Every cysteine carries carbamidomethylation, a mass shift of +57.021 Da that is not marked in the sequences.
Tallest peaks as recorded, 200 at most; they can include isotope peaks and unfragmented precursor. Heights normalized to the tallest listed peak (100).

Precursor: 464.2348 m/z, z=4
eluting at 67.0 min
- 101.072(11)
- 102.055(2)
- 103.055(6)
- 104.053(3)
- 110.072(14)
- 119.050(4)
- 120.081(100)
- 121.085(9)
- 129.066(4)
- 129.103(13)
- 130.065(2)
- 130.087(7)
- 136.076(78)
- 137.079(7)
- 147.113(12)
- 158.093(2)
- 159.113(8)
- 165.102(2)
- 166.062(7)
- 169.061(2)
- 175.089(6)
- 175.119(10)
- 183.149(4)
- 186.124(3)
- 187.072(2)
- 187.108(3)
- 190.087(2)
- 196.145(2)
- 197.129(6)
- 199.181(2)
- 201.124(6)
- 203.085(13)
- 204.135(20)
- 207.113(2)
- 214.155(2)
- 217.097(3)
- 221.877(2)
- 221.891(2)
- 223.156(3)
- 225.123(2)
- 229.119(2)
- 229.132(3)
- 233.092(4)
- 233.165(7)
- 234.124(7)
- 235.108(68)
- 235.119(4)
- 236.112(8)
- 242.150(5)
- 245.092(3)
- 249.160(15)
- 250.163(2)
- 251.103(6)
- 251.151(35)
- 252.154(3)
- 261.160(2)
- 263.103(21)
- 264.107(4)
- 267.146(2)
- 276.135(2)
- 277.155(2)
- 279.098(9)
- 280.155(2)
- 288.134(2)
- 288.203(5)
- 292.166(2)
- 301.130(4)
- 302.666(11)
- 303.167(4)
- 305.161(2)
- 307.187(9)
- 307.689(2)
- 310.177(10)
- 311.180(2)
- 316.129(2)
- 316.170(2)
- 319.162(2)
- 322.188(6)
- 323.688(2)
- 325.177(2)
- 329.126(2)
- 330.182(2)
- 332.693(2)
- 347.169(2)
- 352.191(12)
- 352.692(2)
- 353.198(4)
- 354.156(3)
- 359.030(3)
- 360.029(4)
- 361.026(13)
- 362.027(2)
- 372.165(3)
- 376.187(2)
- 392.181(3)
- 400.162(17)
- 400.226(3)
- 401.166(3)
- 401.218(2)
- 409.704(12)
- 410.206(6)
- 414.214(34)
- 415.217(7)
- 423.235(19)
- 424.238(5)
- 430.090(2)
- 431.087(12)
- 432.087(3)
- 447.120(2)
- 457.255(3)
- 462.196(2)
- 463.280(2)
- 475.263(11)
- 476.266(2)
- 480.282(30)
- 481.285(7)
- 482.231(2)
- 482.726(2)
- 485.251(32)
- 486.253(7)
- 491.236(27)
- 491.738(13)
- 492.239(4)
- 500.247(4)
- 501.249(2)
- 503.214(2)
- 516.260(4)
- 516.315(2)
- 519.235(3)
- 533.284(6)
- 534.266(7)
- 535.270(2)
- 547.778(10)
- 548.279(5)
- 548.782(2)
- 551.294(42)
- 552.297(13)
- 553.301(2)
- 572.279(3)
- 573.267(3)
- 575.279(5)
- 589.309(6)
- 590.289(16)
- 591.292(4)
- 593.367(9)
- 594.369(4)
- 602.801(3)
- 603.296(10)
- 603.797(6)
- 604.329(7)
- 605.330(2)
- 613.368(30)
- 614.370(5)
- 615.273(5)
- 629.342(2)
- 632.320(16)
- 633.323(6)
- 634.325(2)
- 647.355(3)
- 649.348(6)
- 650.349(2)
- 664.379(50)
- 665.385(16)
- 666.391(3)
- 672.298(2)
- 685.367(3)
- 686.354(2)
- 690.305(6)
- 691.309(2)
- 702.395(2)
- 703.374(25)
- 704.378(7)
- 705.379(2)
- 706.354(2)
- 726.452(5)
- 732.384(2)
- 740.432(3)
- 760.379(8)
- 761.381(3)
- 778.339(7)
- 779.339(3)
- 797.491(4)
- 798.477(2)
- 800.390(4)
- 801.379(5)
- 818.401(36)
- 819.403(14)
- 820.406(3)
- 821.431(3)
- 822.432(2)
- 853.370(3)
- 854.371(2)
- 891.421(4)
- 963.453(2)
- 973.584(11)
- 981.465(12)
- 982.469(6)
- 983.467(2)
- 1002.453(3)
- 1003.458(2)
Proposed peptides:
- LHYAFQLYDLDRDGK (confidence 0.99)
Mods: none | Formula: C85H124N22O25 | Mass error: -0.4 ppm | Intensity explained: 58% | Protein's organism: Homo sapiens | Observed mass: 1852.910 Da
Explained peaks:
  120.081 immonium F
  136.076 immonium Y
  235.108 internal YA
  818.401 y7
  251.151 b2
  414.214 b3
  485.251 b4
  491.236 y8 2+
  703.374 y6
  204.135 y2
  590.289 y5
  632.320 b5
  249.160 internal LY-CO
  110.072 immonium H
  819.403 y7 iso1
  491.738 y8 2+ iso1
  129.103 y1-H2O
  409.704 y7 2+
  981.465 y8
  147.113 y1
  352.191 y6 2+
  101.072 immonium Q
  475.263 y4
  603.296 y10-NH3 2+
  547.778 y9 2+
  279.098 internal YD
  121.085 immonium F iso1
  760.379 b6
  236.112 internal YA iso1
  415.217 b3 iso1
  130.087 y1-NH3
  486.253 b4 iso1
  704.378 y6 iso1
  604.329 a5
  234.124 b4-H2O 2+
  137.079 immonium Y iso1
  201.124 internal DL-CO
  603.797 y10-NH3 2+ iso1
  251.103 internal YD-CO
  633.323 b5 iso1
  410.206 y7 2+ iso1
  982.469 y8 iso1
  242.150 internal QL
  548.279 y9 2+ iso1
  801.379 y7-NH3
  800.390 y7-H2O
  500.247 internal DLDR
  301.130 internal HY
  492.239 y8 2+ iso2
  591.292 y5 iso1
  223.156 a2
  187.108 y2-NH3
  820.406 y7 iso2
  372.165 internal HYA
  572.279 y5-H2O
  457.255 y4-H2O
  229.132 y4-H2O 2+
  252.154 b2 iso1
  761.381 b6 iso1
  392.181 internal LYD
  519.235 internal HYAF
  186.124 y2-H2O
  602.801 y10-H2O 2+
  685.367 y6-H2O
  573.267 y5-NH3
  214.155 internal QL-CO
  476.266 y4 iso1
  605.330 a5 iso1
  276.135 internal FQ
  207.113 internal YA-CO
  686.354 y6-NH3
  229.119 internal DL
  352.692 y6 2+ iso1
  347.169 internal AFQ
  732.384 a6
  634.325 b5 iso2
  319.162 y3
  705.379 y6 iso2
  963.453 y8-H2O
  983.467 y8 iso2
  277.155 internal LY
  482.231 y8-H2O 2+
  250.163 internal LY-CO iso1
  501.249 internal DLDR iso1
  548.782 y9 2+ iso2
  482.726 y8-NH3 2+

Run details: Organism: Homo sapiens. Conditions of this sample: material: bladder tissue; method: LC-MS/MS, Q Exactive HF. Digestion of the proteins employed trypsin. MS/MS fragmentation: HCD.